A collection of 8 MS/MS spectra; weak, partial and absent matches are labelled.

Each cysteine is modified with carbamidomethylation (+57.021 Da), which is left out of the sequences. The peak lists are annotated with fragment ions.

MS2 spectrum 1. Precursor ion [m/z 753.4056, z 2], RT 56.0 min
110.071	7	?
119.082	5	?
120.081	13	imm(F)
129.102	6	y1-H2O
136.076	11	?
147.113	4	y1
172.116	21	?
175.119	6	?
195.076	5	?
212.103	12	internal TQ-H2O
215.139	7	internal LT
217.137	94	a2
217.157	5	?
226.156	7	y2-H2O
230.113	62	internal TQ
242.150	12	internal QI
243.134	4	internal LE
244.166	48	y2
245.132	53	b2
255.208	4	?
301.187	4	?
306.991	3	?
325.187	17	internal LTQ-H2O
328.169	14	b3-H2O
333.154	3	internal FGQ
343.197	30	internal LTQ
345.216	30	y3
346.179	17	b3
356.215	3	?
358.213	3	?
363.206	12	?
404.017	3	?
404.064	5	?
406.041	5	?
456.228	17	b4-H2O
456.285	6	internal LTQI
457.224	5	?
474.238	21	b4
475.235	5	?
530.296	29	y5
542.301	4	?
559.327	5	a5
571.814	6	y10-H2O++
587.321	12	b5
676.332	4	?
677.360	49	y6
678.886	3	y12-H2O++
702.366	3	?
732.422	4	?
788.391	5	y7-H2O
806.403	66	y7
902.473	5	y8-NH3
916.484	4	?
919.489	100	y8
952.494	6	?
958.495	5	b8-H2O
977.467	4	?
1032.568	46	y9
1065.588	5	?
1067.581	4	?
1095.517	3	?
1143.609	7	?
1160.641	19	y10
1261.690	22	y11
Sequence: MLTQILEFGQTPK
Confidence: 0.99
Matched intensity: 84%
Neutral mass: 1504.797 Da

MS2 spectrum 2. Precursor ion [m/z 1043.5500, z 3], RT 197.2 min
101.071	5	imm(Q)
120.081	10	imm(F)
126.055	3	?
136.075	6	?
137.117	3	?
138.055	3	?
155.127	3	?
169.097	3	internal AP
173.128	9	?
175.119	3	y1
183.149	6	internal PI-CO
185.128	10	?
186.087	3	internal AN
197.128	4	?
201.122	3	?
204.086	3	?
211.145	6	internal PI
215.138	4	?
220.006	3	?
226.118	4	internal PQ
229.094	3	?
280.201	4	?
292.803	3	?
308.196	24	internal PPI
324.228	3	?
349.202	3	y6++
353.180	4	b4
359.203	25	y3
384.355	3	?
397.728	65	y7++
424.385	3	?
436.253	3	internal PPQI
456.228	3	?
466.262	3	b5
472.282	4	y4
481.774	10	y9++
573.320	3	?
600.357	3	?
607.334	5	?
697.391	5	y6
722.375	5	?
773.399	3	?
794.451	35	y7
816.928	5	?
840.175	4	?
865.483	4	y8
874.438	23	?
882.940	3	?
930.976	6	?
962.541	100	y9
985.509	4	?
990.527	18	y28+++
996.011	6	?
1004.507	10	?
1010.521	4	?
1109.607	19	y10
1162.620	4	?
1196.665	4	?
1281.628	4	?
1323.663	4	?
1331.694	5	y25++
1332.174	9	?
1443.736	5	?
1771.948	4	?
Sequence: SAPPIPSRPGPQSVFANSDLFPAPPQIPSR picked at isotope +1
Confidence: 0.65
Alternative assignments: SAPPIPSRPGPQSVFAN[Deamidated]SDLFPAPPQIPSR (prob. 0.15); SAPPIPSRPGPQ[Deamidated]SVFANSDLFPAPPQIPSR (prob. 0.10)
Neutral mass: 3127.628 Da (M+1 peak)

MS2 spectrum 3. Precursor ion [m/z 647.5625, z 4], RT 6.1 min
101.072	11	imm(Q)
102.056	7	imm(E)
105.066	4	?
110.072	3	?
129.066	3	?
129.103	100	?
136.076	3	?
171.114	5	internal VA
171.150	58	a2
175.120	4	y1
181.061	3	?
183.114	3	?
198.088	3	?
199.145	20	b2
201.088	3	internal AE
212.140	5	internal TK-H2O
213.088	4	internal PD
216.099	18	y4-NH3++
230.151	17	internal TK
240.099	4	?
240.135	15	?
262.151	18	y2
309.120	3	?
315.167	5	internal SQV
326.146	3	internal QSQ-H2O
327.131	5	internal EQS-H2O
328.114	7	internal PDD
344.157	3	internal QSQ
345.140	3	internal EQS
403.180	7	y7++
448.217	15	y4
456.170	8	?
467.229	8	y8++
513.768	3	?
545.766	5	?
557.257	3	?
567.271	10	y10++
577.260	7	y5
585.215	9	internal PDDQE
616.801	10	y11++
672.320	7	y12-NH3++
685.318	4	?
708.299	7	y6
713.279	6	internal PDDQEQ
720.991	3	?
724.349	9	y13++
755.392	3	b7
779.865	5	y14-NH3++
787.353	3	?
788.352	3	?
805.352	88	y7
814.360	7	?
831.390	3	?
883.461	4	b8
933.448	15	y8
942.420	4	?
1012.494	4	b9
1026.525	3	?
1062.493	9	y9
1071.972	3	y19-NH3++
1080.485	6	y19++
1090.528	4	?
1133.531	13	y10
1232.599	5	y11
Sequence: VVTKPDDQEQSQVAEKPMEGESR
Confidence: 0.99
Matched intensity: 69%
Neutral mass: 2586.221 Da

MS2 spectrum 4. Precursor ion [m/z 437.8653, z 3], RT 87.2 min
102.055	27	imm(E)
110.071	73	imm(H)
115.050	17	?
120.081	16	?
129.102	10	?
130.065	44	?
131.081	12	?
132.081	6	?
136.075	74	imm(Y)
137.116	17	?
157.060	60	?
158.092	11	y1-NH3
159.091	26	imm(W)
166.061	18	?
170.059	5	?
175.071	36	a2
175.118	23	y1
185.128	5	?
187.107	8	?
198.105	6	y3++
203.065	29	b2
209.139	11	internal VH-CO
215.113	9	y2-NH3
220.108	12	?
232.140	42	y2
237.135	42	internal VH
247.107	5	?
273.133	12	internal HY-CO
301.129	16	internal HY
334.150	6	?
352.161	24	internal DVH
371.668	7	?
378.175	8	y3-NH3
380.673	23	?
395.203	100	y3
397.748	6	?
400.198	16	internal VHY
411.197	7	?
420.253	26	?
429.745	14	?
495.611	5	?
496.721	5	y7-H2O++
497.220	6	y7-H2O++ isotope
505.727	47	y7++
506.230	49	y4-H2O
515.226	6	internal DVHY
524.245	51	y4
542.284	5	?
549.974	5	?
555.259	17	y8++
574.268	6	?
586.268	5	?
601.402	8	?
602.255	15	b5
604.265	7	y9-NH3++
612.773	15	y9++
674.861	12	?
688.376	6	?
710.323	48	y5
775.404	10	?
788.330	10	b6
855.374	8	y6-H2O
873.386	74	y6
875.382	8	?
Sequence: SDVHYWEYGR
Confidence: 0.99
Matched intensity: 70%
Neutral mass: 1310.574 Da

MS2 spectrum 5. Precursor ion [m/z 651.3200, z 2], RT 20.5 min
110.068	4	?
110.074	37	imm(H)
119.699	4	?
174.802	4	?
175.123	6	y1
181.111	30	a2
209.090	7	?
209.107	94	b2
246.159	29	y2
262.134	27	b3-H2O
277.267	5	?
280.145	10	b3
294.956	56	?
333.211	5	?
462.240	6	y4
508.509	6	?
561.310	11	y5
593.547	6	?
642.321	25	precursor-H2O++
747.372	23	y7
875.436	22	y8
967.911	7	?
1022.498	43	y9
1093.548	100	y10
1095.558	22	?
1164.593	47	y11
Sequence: HAAFQADVSEAR
Confidence: 0.90
Matched intensity: 80%
Neutral mass: 1300.625 Da

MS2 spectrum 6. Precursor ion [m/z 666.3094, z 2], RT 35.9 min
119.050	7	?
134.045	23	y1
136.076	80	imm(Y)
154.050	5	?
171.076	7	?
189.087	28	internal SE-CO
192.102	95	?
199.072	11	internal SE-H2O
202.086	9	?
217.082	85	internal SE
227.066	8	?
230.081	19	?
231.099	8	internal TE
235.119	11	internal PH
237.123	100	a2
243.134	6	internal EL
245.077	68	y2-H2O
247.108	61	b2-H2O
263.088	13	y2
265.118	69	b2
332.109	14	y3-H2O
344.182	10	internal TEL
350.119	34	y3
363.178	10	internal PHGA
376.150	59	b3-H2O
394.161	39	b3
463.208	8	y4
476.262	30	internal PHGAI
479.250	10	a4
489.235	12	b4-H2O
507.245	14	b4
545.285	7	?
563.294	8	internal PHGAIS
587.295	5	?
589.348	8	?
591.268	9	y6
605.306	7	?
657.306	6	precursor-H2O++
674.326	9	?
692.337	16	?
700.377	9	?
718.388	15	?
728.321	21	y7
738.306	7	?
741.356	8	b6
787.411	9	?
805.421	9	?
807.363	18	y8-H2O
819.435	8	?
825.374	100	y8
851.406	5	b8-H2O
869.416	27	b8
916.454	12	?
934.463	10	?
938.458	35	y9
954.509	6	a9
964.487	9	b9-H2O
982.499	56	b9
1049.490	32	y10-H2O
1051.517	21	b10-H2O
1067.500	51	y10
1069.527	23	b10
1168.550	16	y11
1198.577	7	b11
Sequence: YTELPHGAISED
Confidence: 0.99
Matched intensity: 82%
Neutral mass: 1330.604 Da

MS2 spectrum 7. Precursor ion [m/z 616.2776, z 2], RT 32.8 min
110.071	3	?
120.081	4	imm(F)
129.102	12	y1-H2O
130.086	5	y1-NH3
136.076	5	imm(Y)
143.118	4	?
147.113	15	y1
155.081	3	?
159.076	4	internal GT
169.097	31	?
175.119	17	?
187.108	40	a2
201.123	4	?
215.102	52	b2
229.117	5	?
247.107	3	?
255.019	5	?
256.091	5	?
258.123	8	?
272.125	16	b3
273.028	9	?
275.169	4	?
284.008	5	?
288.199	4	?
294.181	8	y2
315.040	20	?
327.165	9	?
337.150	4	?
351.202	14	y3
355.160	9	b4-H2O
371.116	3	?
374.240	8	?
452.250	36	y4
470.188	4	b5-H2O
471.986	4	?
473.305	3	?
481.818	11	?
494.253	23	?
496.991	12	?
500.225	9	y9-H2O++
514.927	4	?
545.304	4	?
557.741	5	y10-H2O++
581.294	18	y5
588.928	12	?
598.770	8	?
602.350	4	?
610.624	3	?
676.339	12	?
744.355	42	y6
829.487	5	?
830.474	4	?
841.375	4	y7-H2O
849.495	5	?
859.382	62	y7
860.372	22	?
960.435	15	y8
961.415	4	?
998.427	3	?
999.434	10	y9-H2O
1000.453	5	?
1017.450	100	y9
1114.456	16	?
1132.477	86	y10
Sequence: VDGTDYETGFK
Confidence: 0.99
Matched intensity: 64%
Neutral mass: 1230.541 Da

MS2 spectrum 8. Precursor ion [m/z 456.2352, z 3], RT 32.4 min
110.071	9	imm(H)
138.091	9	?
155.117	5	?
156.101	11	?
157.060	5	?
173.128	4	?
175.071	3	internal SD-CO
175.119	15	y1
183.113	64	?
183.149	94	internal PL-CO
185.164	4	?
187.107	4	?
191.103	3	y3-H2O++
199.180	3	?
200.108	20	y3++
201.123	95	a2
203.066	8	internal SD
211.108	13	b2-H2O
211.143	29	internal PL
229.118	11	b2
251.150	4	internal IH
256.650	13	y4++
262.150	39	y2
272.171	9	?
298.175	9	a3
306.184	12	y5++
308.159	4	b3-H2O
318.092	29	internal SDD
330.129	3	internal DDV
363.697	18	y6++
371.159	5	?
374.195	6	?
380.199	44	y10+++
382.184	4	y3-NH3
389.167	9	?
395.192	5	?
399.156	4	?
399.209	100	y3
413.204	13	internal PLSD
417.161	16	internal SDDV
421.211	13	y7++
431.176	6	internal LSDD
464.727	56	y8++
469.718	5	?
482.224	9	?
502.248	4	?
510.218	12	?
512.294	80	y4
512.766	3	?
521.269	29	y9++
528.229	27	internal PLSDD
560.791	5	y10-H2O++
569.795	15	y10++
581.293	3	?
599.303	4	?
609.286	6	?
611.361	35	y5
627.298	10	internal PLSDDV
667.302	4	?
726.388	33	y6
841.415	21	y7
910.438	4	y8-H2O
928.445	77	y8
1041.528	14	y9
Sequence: Q[Deamidated]VPLSDDVIHSR
Confidence: 0.99
Matched intensity: 84%
Neutral mass: 1365.684 Da

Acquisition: The sample was taken from Homo sapiens. Note that fragmentation was by HCD.